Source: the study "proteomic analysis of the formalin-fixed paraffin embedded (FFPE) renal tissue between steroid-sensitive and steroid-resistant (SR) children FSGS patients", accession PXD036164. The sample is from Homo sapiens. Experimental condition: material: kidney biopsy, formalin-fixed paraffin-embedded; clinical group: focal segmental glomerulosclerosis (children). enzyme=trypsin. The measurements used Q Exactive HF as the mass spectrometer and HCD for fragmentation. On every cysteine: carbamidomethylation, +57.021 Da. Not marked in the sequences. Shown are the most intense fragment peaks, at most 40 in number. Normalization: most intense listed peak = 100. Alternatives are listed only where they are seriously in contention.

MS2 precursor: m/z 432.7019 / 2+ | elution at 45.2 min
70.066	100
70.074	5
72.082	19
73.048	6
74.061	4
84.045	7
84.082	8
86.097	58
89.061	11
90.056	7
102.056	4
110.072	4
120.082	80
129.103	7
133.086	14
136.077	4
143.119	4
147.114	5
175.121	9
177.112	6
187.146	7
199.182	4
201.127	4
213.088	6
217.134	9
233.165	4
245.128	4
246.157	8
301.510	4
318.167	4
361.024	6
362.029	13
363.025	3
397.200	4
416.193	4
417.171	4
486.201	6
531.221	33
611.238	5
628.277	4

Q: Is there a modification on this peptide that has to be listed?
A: No, none to report.

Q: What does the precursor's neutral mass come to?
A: Evaluating 2 × (m/z − 1.00728) gives 863.389 Da.

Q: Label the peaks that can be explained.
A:
70.066 imm. P
120.082 imm. F
531.221 b5
217.134 internal PF-CO
90.056 y1
213.088 b2
611.238 b6-NH3
628.277 b6
245.128 internal PF
416.193 internal PFGN
417.171 b4

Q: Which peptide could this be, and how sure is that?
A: DPFGNPFA
Confidence: 0.99

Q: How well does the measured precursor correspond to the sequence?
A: +9.1 ppm, based on a calculated m/z of 432.6980.

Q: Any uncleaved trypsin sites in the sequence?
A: Missed cleavages: none.